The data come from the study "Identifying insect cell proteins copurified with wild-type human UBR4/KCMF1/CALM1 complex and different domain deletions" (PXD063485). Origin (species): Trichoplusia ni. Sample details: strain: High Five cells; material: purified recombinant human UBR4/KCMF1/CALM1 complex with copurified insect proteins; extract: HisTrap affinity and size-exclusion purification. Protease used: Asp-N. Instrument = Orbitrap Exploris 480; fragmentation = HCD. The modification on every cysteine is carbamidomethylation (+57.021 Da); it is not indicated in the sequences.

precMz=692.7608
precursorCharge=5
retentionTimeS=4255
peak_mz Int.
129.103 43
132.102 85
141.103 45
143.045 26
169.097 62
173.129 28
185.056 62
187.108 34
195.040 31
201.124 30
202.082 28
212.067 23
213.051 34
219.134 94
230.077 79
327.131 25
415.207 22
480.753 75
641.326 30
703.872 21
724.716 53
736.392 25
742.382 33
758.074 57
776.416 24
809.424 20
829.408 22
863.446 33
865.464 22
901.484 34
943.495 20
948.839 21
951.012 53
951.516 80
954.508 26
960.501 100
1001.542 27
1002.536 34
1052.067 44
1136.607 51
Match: DNPATTPNQLVLRHCIQKGGAEVPSNKDVTSL
Match probability: 90%
Next best: none in contention
Mods: only the fixed ones
Precursor mass error: +2.9 ppm
Matched intensity: 48%
Neutral mass: 3458.768 Da
Stretches of unproven order: D1-N2, A4-V23, N26-T30
What each peak is:
  960.50 y9+
  219.13 y2+
  132.10 y1+
  230.08 b2+
  480.75 y9++
  169.10 PA internal
  141.10 PA-CO internal
  213.05 b2-NH3+
  863.45 y8+
  742.38 y15-H2O++
  201.12 y2-H2O+
  641.33 PSNKDV internal
  202.08 a2+
  327.13 b3+
  776.42 y7+
  212.07 b2-H2O+